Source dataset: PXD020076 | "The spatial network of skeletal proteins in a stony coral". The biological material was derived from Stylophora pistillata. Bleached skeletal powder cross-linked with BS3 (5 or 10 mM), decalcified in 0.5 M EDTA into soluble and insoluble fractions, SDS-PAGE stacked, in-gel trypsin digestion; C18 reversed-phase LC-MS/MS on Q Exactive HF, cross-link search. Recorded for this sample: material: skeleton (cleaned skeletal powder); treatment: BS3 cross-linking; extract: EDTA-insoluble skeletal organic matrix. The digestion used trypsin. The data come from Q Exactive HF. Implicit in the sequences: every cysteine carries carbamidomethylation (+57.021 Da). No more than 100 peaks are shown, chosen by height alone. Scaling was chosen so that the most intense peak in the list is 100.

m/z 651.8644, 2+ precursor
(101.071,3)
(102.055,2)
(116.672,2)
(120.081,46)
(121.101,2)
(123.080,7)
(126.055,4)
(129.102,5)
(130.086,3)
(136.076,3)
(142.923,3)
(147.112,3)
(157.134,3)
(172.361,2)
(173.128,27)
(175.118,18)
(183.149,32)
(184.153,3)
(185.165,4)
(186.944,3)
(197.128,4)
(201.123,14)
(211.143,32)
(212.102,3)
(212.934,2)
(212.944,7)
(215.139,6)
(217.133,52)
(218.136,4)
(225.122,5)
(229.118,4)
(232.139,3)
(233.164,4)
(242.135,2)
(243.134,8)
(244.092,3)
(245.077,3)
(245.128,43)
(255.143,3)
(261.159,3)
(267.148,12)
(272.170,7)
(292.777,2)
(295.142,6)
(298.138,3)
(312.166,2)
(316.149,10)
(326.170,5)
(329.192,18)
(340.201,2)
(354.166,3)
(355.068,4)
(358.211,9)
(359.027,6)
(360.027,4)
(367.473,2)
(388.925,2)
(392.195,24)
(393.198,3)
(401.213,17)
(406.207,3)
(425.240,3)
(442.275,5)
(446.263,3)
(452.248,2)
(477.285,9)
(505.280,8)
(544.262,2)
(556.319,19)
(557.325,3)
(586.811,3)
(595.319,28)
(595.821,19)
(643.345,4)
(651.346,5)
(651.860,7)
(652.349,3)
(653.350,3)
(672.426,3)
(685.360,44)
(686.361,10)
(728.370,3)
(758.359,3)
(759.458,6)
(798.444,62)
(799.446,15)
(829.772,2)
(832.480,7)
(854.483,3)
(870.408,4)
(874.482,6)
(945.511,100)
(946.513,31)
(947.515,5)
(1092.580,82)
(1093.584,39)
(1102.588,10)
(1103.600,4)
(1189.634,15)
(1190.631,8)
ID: LPFFLENLGPR
Estimated probability: 0.75
Other contenders: IPFFLENLGPR - 0.25
Annotated peaks for the leading candidate:
| m/z | ion |
|---|---|
| 175.118 | y1 |
| 272.170 | y2 |
| 329.192 | y3 |
| 442.275 | y4 |
| 556.319 | y5 |
| 685.360 | y6 |
| 798.444 | y7 |
| 945.511 | y8 |
| 1092.580 | y9 |
| 1189.634 | y10 |
| 595.319 | y10++ |
| 211.143 | b2 |
| 358.211 | b3 |
| 505.280 | b4 |
| 255.143 | y2-NH3 |
| 312.166 | y3-NH3 |
| 586.811 | y10-NH3++ |
| 340.201 | b3-H2O |
| 183.149 | a2 |
| 477.285 | a4 |
| 643.345 | parent-NH3++ |
| 651.860 | parent++ |
| 215.139 | internal-LE-CO |
| 217.133 | internal-PF-CO |
| 225.122 | internal-LE-H2O |
| 233.164 | internal-FL-CO |
| 243.134 | internal-LE |
| 244.092 | internal-EN |
| 245.128 | internal-PF |
| 261.159 | internal-FL |
| 267.148 | internal-FF-CO |
| 295.142 | internal-FF |
| 392.195 | internal-PFF |
| 102.055 | E immonium |
| 120.081 | F immonium |
| 184.153 | a2 isotope |
| 218.136 | internal-PF-CO isotope |
| 393.198 | internal-PFF isotope |
| 557.325 | y5 isotope |
| 595.821 | y10++ isotope |
| 686.361 | y6 isotope |
| 799.446 | y7 isotope |
| 946.513 | y8 isotope |
| 947.515 | y8 2nd isotope |
| 1093.584 | y9 isotope |
| 1190.631 | y10 isotope |